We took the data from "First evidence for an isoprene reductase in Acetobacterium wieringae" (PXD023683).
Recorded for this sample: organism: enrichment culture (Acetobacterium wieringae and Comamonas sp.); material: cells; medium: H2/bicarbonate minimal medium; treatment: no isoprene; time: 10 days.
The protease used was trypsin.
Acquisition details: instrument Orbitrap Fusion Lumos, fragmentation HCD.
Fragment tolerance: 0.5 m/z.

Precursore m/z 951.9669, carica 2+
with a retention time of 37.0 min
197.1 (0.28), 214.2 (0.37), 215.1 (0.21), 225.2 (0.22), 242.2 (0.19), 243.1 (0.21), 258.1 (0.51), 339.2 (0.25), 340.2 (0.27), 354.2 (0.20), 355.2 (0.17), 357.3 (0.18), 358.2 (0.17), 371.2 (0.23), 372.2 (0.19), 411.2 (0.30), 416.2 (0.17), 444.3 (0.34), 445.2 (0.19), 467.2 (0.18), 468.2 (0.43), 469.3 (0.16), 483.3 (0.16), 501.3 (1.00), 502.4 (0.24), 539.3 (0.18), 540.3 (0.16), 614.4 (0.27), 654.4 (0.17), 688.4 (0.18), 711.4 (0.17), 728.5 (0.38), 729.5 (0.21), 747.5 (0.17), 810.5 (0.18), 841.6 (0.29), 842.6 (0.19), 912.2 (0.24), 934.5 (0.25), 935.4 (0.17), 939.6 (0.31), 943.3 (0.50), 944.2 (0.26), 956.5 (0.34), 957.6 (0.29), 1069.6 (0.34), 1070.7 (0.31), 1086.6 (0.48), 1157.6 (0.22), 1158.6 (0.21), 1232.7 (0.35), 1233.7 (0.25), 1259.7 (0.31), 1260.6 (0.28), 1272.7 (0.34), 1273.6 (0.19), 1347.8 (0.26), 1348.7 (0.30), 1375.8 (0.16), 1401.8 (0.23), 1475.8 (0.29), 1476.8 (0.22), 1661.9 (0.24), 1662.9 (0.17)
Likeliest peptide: QLDAGADYLDLNIGPAEK
Posterior probability: 90%
Elemental formula: C83H131N21O30
Calculated mass: 1901.9371 Da
Mass error: -9.4 ppm
Bonds covered: 12 of 17
Termini: one end was not made by the enzyme
Residues the ladder does not order: Q1-L2, G5-A6, P15-K18
Interpreted peaks: 444.3 y4, 501.3 y5 +G, 614.4 y6 +I, 728.5 y7 +N, 841.6 y8 +L, 956.5 y9 +D, 1069.6 y10 +L, 1232.7 y11 +Y, 1347.8 y12 +D, 1475.8 y14 +GA, 1661.9 y16 +DA, 242.2 b2 +QL, 357.3 b3 +D, 258.1 y2-H2O, 483.3 y5-H2O, 711.4 y7-NH3, 939.6 y9-NH3, 1401.8 y13-NH3, 225.2 b2-NH3, 339.2 b3-H2O, 340.2 b3-NH3, 411.2 b4-NH3, 467.2 b5-H2O, 468.2 b5-NH3, 539.3 b6-NH3, 654.4 b7-NH3, 1157.6 b11-H2O, 214.2 a2, 943.3 p-H2O^2+, 469.3 b5-NH3 isotope, 502.4 y5 isotope, 729.5 y7 isotope, 842.6 y8 isotope, 1233.7 y11 isotope, 1476.8 y14 isotope, 1662.9 y16 isotope